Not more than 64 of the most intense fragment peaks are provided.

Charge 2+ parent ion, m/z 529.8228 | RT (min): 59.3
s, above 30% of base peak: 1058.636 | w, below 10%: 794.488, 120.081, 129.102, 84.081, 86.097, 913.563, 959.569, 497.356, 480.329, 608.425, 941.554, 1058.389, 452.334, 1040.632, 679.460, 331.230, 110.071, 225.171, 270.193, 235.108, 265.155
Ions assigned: 84.081 is K-NH3 immonium; 86.097 is L/I immonium; 120.081 is F immonium; 265.155 is y2; 270.193 is b2; 331.230 is b6-H2O++; 452.334 is a4; 480.329 is b4; 608.425 is b5; 679.460 is b6; 794.488 is b7; 913.563 is a8; 941.554 is b8; 1058.636 is p
Assignment: RLPLKADFV
How sure: 99%
Monoisotopic mass: 1057.6284 Da
Error: +2.5 ppm
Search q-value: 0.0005
Protein: Anillin (ANLN, Q9NQW6)
Precursor neutral mass: 1057.631 Da

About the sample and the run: The sample comes from Homo sapiens. Conditions of this sample: run type: fraction series; strain: SK-N-MC expressing HLA-A*02:01; material: cells; health: Ewing sarcoma; treatment: untreated; extract: HLA class I peptides (bb7.2 immunoprecipitation); fraction: 3. Enzyme field: none; sample not digested. Run on Orbitrap Fusion.